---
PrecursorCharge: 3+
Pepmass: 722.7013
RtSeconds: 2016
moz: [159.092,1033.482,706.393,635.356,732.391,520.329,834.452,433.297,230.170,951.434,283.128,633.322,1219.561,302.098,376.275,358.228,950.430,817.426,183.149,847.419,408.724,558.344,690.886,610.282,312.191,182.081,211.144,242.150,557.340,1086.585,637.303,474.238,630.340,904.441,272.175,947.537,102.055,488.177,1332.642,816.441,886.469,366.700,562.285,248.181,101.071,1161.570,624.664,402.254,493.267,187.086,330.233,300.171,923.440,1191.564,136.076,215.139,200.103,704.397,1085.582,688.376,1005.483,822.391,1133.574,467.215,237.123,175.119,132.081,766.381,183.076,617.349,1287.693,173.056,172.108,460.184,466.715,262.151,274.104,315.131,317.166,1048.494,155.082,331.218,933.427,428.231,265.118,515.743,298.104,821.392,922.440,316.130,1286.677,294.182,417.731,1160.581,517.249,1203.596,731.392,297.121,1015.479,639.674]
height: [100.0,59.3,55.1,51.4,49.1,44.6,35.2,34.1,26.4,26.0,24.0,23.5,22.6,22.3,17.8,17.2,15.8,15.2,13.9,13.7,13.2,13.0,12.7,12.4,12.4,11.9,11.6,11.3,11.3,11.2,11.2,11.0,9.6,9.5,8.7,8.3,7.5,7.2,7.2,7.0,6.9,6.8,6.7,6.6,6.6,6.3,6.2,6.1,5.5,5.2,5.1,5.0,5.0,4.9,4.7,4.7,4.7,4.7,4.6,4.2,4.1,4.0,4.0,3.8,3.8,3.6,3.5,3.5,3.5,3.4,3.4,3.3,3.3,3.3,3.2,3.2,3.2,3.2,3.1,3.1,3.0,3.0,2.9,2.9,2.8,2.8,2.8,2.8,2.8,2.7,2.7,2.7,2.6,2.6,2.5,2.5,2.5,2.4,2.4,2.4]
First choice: [+229.1629]-TAC[+57.0215]AVN[+0.9840]GEWIQADSGK[+229.1629] - 0.99
Modified residues: a TMT 6/10/11-plex tag on the N-terminus, carbamidomethylation on C3, deamidation on N6 and a TMT 6/10/11-plex tag on K16; Formula: C87[13C]8H150N22[15N]2O31S; Error: -0.4 ppm; Matched intensity: 66%; Bond coverage: 15 of 15; Order not fixed by the main ion series: none
Assigned peaks: 101.07 Q immonium; 102.06 E immonium; 159.09 W immonium; 172.11 int(QA-CO); 173.06 int(N[+0.9840]G); 200.10 int(QA); 230.17 whole tag; 242.15 int(IQ); 272.18 int(WI-CO); 274.10 int(ADS); 300.17 int(WI); 302.10 int(N[+0.9840]GE); 315.13 int(QAD); 316.13 int(EW); 331.22 b(1); 376.28 y(1); 402.25 b(2); 408.72 y(6)-H2O++; 417.73 y(6)++; 428.23 int(WIQ); 433.30 y(2); 488.18 int(N[+0.9840]GEW); 520.33 y(3); 562.29 b(3); 617.35 y(4)-H2O; 633.32 b(4); 635.36 y(4); 688.38 y(5)-H2O; 704.40 a(5); 706.39 y(5); 732.39 b(5); 816.44 y(6)-H2O; 817.43 y(6)-NH3; 834.45 y(6); 847.42 b(6); 904.44 b(7); 947.54 y(7); 1005.48 a(8); 1015.48 b(8)-H2O; 1033.48 b(8); 1191.56 a(9); 1219.56 b(9); 1332.64 b(10)

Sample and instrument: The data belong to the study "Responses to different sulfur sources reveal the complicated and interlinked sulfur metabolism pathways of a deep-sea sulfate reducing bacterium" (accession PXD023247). Origin (species): Oceanidesulfovibrio marinus. Experimental condition: run type: fraction series; strain: CS1; material: cells. The enzyme used for digestion was trypsin. Instrument: Q Exactive Plus (fragmentation by HCD).